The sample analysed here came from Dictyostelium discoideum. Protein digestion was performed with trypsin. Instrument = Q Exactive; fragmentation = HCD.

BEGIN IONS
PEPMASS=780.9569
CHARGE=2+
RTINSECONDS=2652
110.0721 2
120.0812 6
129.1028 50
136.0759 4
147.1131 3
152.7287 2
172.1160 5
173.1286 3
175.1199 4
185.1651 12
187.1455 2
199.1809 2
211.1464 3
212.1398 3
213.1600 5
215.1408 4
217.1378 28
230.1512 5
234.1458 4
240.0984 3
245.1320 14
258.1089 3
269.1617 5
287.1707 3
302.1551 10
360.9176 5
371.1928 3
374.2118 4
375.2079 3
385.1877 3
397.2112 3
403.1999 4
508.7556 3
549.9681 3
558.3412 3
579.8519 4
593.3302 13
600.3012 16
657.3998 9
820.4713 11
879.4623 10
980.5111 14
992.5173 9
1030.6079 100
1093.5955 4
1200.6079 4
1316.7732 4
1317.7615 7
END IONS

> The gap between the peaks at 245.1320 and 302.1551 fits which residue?
The observed gap, 57.0231, agrees with the residue mass of glycine (G), 57.0215.

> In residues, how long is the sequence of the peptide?
Its length is 14 residues.

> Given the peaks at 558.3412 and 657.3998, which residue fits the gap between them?
The spacing comes out at 99.0586. That corresponds to valine (V), residue mass 99.0684.

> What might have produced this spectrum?
MIGTKPLYVALAQR [99%]

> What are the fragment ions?
mz,ion
136.0759,Imm-Y
175.1199,y1
211.1464,int(PL)
212.1398,int(TK-H2O)
217.1378,a2
230.1512,int(TK)
245.1320,b2
269.1617,int(GTK-H2O)
287.1707,int(GTK)
302.1551,b3
374.2118,y3
375.2079,a4
385.1877,b4-H2O
403.1999,b4
558.3412,y5
579.8519,y10++
657.3998,y6
820.4713,y7
1030.6079,y9
1316.7732,y12
Probable second peptide in the scan: VLEQLTGQTPVYSK (2+, m/z 781.93): y1 147.1131, b2 213.1600, y2 234.1458, y3 397.2112, y5 593.3302, y8 879.4623, y9 980.5111, y10 1093.5955